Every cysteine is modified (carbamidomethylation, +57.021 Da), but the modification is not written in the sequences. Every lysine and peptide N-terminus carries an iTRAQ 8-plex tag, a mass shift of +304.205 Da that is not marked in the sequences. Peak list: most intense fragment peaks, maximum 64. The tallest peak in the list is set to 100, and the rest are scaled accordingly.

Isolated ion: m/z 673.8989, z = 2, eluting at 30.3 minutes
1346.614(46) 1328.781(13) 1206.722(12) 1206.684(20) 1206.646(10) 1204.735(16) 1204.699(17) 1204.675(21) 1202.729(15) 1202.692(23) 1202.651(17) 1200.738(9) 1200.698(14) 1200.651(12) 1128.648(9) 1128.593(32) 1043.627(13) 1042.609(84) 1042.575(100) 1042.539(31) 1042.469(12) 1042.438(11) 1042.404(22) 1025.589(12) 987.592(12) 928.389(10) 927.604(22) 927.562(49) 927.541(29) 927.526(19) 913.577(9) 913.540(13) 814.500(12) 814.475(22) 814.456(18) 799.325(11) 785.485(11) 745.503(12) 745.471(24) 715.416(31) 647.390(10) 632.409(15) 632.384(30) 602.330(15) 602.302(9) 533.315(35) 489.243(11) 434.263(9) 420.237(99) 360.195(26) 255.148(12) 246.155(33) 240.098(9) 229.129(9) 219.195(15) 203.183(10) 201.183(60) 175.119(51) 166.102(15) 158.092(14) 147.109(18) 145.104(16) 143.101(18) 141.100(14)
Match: DIVLLEQGR [0.99]
Intensity explained: 29% | Bonds covered: 7 of 8 | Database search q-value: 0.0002 | Protein match: Rhodanese domain-containing protein (PDPR, A0ABI7W0Z3) | Protein positions: 68-76 | Organism: Felis catus | Measured neutral mass: 1345.783 Da | Order not shown by the fragments: Q7-G8
Fragment assignments:
m/z 158.092: y1-NH3
m/z 175.119: y1
m/z 360.195: y3
m/z 420.237: b1
m/z 489.243: y4
m/z 533.315: b2
m/z 602.330: y5
m/z 632.384: b3
m/z 715.416: y6
m/z 745.471: b4
m/z 814.475: y7
m/z 927.562: y8
m/z 987.592: b6

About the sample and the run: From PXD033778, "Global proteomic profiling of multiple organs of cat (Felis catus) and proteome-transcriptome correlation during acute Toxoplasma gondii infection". The origin of the sample is Felis catus. Sample details: time: 7 days post-infection. The digesting enzyme was trypsin. Analysis was carried out on TripleTOF 5600.